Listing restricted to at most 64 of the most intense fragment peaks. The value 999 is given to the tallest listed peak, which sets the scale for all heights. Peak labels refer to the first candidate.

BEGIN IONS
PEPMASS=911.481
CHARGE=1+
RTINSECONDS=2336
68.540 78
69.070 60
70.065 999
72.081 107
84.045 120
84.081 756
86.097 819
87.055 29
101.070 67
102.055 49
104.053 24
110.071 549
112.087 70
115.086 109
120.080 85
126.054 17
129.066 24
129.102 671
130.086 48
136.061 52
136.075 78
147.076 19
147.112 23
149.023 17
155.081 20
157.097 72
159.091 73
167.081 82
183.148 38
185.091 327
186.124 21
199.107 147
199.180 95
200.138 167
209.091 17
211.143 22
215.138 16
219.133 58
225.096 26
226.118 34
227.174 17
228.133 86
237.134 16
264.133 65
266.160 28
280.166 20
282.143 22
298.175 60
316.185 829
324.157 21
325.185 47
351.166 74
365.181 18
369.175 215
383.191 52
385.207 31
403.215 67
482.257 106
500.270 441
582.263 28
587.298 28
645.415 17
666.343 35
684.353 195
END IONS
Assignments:
| m/z | ion |
|---|---|
| 70.065 | imm. P |
| 72.081 | imm. V |
| 86.097 | imm. L/I |
| 87.055 | a(1)+ |
| 157.097 | internal PS-CO |
| 167.081 | internal PS-H2O |
| 183.148 | internal LP-CO |
| 185.091 | internal PS |
| 199.107 | internal PT |
| 200.138 | a(2)+ |
| 211.143 | internal LP |
| 219.133 | y(2)+ |
| 228.133 | b(2)+ |
| 264.133 | internal PSP-H2O |
| 282.143 | internal PSP |
| 298.175 | y(3)-H2O+ |
| 316.185 | y(3)+ |
| 325.185 | b(3)+ |
| 369.175 | internal PSPS |
| 383.191 | internal PSPT |
| 385.207 | y(4)-H2O+ |
| 403.215 | y(4)+ |
| 482.257 | y(5)-H2O+ |
| 500.270 | y(5)+ |
| 587.298 | y(6)+ |
| 666.343 | y(7)-H2O+ |
| 684.353 | y(7)+ |
Peptide call: NLPSPSPTV [99%]
Calculated monoisotopic mass: 910.4760 Da
Explained intensity: 60%
Cleavages seen: 6 of 8
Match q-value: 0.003
Protein: Histone-lysine N-methyltransferase ASH1L (ASH1L, Q9NR48)
Species: Homo sapiens
Neutral mass: 910.474 Da
Residues whose order the peaks leave open: N1-L2, T8-V9

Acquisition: Organism(s): Homo sapiens. The samples were not digested with a protease. MS instrument: Q Exactive.